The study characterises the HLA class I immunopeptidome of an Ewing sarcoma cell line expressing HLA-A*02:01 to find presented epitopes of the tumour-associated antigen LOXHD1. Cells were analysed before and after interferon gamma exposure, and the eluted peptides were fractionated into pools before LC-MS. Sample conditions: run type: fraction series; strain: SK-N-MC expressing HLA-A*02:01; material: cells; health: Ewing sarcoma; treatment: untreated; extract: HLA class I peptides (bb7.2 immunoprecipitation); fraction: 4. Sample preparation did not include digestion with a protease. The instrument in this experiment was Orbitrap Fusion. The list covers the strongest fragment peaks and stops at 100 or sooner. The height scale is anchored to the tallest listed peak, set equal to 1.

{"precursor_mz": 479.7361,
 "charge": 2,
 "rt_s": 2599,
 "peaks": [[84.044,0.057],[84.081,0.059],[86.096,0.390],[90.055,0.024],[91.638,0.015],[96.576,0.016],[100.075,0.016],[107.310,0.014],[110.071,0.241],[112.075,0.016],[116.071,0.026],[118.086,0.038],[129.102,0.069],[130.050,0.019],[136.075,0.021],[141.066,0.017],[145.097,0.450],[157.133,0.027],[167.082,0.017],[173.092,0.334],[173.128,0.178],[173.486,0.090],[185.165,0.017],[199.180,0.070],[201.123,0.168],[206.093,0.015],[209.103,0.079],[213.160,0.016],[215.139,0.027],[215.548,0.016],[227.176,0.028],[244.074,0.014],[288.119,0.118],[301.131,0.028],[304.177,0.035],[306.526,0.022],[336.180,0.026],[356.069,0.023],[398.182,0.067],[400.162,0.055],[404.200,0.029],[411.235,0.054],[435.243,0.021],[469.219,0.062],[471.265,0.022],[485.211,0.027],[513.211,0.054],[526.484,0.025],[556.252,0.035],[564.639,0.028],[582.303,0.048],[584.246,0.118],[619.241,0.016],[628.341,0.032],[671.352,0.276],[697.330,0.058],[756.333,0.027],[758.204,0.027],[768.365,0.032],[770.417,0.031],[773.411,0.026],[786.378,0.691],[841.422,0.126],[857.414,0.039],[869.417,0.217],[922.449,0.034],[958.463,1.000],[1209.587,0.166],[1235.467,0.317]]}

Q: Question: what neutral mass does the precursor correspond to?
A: 957.458 Da [(m/z − 1.00728) × 2].

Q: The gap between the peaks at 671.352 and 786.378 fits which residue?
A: The distance between the peaks is 115.026, which fits the residue mass of aspartate (D), 115.027.

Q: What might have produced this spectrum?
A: TADPYHALA
Match confidence: confident
Could also be: nothing close

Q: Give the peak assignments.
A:
  90.06 y1
  411.24 y4
  671.35 y6
  336.18 y6++
  786.38 y7
  857.41 y8
  173.09 b2
  288.12 b3
  756.33 b7
  869.42 b8
  768.37 y7-H2O
  145.10 a2
  841.42 a8
  958.46 precursor
  209.10 int. HA
  301.13 int. YH
  398.18 int. PYH
  469.22 int. PYHA
  513.21 int. DPYH
  582.30 int. PYHAL
  86.10 Imm-L/I
  110.07 Imm-H
  136.08 Imm-Y

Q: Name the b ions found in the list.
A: b2, b3, b7 and b8.

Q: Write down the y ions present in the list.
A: y1, y4, y6, y7 and y8.

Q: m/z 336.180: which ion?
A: That's y6++ at m/z 336.180, in other words the last 6 residues (PYHALA), charge 2+.